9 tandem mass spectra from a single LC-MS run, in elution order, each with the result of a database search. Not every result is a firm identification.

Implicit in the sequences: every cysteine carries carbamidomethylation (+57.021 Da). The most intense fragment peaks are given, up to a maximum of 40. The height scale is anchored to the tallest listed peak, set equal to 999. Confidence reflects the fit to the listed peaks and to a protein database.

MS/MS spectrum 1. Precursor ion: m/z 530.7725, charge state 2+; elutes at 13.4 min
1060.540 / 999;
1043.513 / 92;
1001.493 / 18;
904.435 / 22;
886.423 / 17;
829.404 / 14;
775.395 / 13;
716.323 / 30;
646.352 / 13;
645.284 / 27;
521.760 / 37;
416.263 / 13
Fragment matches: 416.26 y4 | 646.35 y6 +TE | 775.40 y7 +E | 904.44 y8 +E | 645.28 b5 | 716.32 b6 +A | 829.40 b7 +I | 886.42 b8 +G | 521.76 prec-H2O++ | 1060.54 prec
Proposed sequence: REETEAIGR
Conf.: fairly high, 90%
Competing matches: none in contention

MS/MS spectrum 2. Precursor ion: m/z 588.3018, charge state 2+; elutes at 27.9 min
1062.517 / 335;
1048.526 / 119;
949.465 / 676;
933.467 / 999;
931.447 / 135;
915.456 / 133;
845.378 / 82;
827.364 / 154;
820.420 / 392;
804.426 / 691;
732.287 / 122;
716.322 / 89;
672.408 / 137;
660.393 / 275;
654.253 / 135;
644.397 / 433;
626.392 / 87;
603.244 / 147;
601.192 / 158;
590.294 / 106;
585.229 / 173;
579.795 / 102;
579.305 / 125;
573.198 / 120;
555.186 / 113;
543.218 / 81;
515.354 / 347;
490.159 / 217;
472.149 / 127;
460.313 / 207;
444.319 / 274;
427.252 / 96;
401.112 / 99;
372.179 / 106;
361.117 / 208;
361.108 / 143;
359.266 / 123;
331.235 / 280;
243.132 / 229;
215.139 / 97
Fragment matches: 331.24 y3 +IAK | 444.32 y4 +L | 515.35 y5 +A | 644.40 y6 +E | 804.43 y7 +C | 933.47 y8 +E | 1062.52 y9 +E | 243.13 b2 +LE | 372.18 b3 +E | 732.29 b6 +CEA | 845.38 b7 +L | 626.39 y6-H2O | 915.46 y8-H2O | 827.36 b7-H2O | 215.14 a2 | 579.31 prec-H2O++ | 579.80 prec-NH3++ | 361.12 internal CEA | 427.25 internal EALI | 490.16 internal ECEA
Proposed sequence: LEECEALIAK
Conf.: high, 99%
Competing matches: none in contention

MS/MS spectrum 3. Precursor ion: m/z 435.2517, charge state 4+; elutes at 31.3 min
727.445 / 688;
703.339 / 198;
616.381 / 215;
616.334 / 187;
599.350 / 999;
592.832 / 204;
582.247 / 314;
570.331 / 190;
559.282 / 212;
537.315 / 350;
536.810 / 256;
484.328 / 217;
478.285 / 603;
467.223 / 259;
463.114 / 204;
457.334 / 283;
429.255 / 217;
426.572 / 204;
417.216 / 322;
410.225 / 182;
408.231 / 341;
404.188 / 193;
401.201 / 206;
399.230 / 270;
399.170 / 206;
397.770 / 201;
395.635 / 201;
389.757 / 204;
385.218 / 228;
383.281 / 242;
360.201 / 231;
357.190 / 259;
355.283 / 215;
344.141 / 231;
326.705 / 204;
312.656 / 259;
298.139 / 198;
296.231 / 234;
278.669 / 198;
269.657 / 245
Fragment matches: 570.33 y10++ | 383.28 b3 +RIL | 484.33 b4 +T | 599.35 b5 +D | 727.45 b6 +K | 478.29 b8++ +ID | 537.32 y5-H2O | 269.66 y5-NH3++ | 355.28 a3
Proposed sequence: RILTDKIDDLHTLGK
Conf.: fairly high, 90%
Competing matches: none in contention

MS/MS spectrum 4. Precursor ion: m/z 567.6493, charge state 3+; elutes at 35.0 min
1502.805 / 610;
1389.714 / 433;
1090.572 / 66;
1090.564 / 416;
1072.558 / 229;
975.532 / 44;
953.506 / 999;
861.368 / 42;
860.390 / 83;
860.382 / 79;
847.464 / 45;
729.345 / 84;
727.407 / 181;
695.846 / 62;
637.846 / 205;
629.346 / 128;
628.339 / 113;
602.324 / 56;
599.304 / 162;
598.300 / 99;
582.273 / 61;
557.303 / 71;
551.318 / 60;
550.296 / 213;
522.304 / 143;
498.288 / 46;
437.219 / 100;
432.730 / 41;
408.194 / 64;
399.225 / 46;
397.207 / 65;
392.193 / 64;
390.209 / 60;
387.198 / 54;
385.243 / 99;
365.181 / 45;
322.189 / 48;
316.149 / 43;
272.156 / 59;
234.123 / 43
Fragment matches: 387.20 y3 +PDR | 557.30 y5 +VA | 628.34 y6 +A | 727.41 y7 +V | 953.51 y9 +PE | 1090.56 y10 +H | 602.32 y11++ +I | 637.85 y12++ +A | 1389.71 y13 +D | 1502.81 y14 +I | 498.29 b5 | 1072.56 y10-H2O | 322.19 internal AIH | 397.21 internal PEVA | 399.23 internal VIDA
Proposed sequence: VVIDAIHPEVAVAPDR
Conf.: high, 99%
Competing matches: none in contention

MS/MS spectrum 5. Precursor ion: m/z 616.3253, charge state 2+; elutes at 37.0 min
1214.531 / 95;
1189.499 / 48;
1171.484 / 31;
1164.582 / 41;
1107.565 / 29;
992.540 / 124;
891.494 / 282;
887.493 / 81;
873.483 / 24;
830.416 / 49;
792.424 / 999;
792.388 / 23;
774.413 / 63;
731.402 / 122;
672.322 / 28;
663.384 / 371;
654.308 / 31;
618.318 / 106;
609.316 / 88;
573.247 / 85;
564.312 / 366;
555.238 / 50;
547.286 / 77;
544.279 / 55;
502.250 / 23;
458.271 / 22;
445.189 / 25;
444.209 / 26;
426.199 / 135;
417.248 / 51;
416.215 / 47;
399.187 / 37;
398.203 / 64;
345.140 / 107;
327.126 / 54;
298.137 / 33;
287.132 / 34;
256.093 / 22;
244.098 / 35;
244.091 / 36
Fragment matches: 547.29 y5 | 618.32 y6 +A | 731.40 y7 +L | 887.49 y9 +GV
Proposed sequence: TGWGVLAVEGSR
Conf.: fairly high, 90%
Competing matches: none in contention

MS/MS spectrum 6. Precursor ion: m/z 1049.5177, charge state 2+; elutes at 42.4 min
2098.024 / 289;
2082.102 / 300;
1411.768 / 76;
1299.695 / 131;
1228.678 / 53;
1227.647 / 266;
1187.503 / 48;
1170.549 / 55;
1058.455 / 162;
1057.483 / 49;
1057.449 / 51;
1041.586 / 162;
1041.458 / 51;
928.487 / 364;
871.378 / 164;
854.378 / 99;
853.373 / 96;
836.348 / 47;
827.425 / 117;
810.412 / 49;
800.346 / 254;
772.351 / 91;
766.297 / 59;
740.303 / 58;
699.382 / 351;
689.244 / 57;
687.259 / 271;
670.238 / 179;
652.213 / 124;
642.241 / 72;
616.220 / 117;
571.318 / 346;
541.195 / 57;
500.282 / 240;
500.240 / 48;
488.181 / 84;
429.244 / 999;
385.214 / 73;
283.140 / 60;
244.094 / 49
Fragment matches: 429.24 y4 | 500.28 y5 +A | 571.32 y6 +A | 699.38 y7 +Q | 827.43 y8 +Q | 928.49 y9 +T | 1041.59 y10 +L | 1227.65 y11 +W | 1411.77 y13 +LA | 244.09 b3 +DGA | 616.22 b6 +DQE | 687.26 b7 +A | 800.35 b8 +L | 871.38 b9 +A | 1057.45 b10 +W | 1170.55 b11 +L | 810.41 y8-NH3 | 670.24 b7-NH3 | 853.37 b9-H2O | 772.35 a8 | 2098.02 prec | 283.14 internal APN | 854.38 b9-H2O M+1
Proposed sequence: DGADQEALAWLTQQAAPNAK
Conf.: high, 99%
Competing matches: none in contention

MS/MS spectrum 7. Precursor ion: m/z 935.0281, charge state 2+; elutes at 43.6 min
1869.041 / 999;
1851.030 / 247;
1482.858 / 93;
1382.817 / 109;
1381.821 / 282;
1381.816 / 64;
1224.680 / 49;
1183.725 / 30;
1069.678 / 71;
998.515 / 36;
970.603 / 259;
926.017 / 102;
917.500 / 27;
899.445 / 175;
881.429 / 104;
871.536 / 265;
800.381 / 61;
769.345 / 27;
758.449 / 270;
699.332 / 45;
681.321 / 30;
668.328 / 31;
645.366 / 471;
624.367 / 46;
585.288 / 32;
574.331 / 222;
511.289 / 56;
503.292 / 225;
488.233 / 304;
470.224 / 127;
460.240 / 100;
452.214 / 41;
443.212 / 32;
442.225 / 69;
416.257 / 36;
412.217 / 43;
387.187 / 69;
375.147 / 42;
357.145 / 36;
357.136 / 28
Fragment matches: 416.26 y3 +IQR | 503.29 y4 +S | 574.33 y5 +A | 645.37 y6 +A | 758.45 y7 +L | 871.54 y8 +L | 970.60 y9 +V | 1069.68 y10 +V | 1183.73 y11 +N | 1381.82 y13 +PT | 1482.86 y14 +T | 387.19 b4 | 488.23 b5 +T | 585.29 b6 +P | 800.38 b8 +TN | 899.45 b9 +V | 998.52 b10 +V | 1224.68 b12 +LL | 470.22 b5-H2O | 668.33 b7-H2O | 881.43 b9-H2O | 460.24 a5 | 926.02 prec-H2O++ | 1869.04 prec | 412.22 internal PTNV | 511.29 internal PTNVV | 624.37 internal PTNVVL
Proposed sequence: LSADTPTNVVLLAASIQR
Conf.: high, 99%
Competing matches: none in contention

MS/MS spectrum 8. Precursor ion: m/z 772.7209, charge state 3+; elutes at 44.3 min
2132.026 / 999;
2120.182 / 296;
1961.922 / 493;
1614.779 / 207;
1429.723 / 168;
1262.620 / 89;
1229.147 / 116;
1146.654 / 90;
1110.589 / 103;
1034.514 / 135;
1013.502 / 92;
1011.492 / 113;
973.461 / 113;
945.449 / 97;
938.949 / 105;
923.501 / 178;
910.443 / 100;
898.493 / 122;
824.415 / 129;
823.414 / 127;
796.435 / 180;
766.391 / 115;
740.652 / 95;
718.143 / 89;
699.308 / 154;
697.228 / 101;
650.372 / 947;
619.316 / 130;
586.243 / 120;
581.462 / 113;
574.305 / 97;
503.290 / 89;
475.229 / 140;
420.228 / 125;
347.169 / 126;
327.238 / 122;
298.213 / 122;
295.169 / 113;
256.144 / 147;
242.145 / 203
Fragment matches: 650.37 y6 | 898.49 y8 +TF | 1429.72 y13 | 1961.92 y18 | 2132.03 y20 +GI
Proposed sequence: AIGISMQDAVDGLM[+15.9949]TFPGLAHR
Conf.: medium, 80%
Competing matches: AIGISM[+15.9949]QDAVDGLMTFPGLAHR - very low, 10%
Likely also present: AILDAGPWVDGNVTSGFQAAMAK [z=3] - 298.21 b3 | 420.23 y4 | 766.39 y7 | 823.41 y8 | 910.44 y9 | 923.50 b9 | 1011.49 y10

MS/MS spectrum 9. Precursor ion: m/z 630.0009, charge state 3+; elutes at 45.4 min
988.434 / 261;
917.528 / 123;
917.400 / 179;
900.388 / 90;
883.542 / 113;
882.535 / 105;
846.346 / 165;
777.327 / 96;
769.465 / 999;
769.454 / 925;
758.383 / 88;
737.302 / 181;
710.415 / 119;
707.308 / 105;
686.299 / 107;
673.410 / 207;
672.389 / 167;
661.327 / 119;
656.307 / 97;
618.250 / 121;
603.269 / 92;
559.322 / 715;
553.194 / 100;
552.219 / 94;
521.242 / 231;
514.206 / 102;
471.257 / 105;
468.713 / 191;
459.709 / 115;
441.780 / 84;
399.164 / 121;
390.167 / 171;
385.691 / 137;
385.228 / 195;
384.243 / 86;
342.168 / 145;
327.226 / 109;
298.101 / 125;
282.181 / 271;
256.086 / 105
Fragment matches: 559.32 y5 | 672.39 y6 +L | 769.45 y7 +P | 385.23 y7++ | 882.54 y8 +I | 441.78 y8++ | 777.33 b7 | 471.26 y4-NH3 | 298.10 b3-NH3 | 917.40 b9-H2O | 988.43 b10-H2O | 282.18 internal AIP | 883.54 y8 M+1
Proposed sequence: GQESFIDASAIPLAALER
Conf.: low, 60%
Competing matches: none in contention

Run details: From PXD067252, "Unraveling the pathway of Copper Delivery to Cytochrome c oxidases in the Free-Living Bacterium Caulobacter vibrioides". The biological source of the sample is Caulobacter vibrioides NA1000. Experimental condition: strain: NA1000; material: whole cells. Digestion enzyme: trypsin. Spectra were acquired on timsTOF Pro.